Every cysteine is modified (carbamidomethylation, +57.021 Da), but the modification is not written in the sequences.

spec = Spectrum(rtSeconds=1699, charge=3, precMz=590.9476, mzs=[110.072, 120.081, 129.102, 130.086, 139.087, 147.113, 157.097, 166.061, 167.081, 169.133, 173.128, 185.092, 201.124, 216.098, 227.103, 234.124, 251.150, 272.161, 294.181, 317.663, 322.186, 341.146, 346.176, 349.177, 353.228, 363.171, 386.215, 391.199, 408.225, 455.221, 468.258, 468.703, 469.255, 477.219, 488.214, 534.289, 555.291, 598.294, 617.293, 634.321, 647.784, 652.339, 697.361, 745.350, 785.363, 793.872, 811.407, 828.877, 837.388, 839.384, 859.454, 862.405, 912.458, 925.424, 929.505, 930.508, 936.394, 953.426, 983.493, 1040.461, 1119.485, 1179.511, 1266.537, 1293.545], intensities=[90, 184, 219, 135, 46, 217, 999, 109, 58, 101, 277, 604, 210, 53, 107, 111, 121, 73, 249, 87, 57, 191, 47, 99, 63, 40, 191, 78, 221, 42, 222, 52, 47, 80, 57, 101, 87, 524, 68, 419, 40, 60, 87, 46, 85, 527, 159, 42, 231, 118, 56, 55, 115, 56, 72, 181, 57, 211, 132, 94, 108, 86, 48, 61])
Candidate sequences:
1. PSPVRDPCNNPENFK - confident
Mods: only the fixed ones
Chemical formula: C75H115N23O25S
Theoretical neutral mass: 1769.8155 Da
Matched intensity: 57%
Bond coverage: 9 of 14
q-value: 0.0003
Protein: EF-hand domain-containing protein (CHLRE_10g466650v5, A8I1S7)
Organism: Chlamydomonas reinhardtii
Observed mass: 1769.821 Da
Fragment assignments:
| m/z | ion |
|---|---|
| 120.081 | immonium F |
| 129.102 | y1-H2O |
| 130.086 | y1-NH3 |
| 147.113 | y1 |
| 157.097 | a2 |
| 167.081 | b2-H2O |
| 185.092 | b2 |
| 227.103 | int PE |
| 294.181 | y2 |
| 317.663 | y5 2+ |
| 341.146 | int NPE |
| 353.228 | int PVR |
| 391.199 | y3-NH3 |
| 408.225 | y3 |
| 455.221 | b8 2+ |
| 468.258 | int PVRD |
| 488.214 | int PENF |
| 617.293 | y5-NH3 |
| 634.321 | y5 |
| 652.339 | b6 |
| 745.350 | y12 2+ |
| 785.363 | y13-NH3 2+ |
| 793.872 | y13 2+ |
| 828.877 | y14-NH3 2+ |
| 837.388 | y14 2+ |
| 862.405 | y7 |
| 1119.485 | y9 |

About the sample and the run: This one is from Chlamydomonas reinhardtii. Conditions of this sample: strain: 21gr (CC-1690, mt+); genotype: wild type; material: cilia. Proteolysis was carried out with trypsin. Fragmentation by HCD; spectra measured on Q Exactive HF.